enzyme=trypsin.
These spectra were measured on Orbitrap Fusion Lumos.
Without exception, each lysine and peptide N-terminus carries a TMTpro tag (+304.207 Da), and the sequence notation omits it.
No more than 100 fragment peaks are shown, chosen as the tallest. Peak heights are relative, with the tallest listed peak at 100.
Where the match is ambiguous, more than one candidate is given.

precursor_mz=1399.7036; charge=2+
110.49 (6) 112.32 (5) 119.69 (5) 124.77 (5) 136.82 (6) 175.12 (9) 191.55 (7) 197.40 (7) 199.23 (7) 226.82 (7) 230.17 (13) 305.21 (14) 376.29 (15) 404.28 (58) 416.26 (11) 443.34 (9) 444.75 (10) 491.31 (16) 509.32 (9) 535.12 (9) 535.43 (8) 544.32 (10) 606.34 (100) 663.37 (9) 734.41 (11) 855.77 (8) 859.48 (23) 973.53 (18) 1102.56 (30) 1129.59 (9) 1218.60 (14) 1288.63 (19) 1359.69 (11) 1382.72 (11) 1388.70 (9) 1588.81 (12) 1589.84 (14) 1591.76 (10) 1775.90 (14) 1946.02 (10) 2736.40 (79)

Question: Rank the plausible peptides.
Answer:
  VSN(+0.98)GAGSM(+15.99)SVSLVADENPFAQGALR (almost certain, 99%)

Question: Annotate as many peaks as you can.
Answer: y1 175.12; tag ion 305.21; a1 376.29; b1 404.28; y4 416.26; b2 491.31; y5 544.32; b3 606.34; b4 663.37; b5 734.41; y8 859.48; y9 973.53; y10 1102.56; y12 1288.63

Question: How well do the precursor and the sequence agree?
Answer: The calculated value is m/z 1399.7011, and the resulting error is +1.8 ppm.

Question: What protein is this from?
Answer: Gelsolin (Gsn, P13020), residues 301 to 325.

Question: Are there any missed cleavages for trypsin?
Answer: No missed cleavages.

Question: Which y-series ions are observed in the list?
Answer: y1, y4, y5, y8, y9, y10 and y12.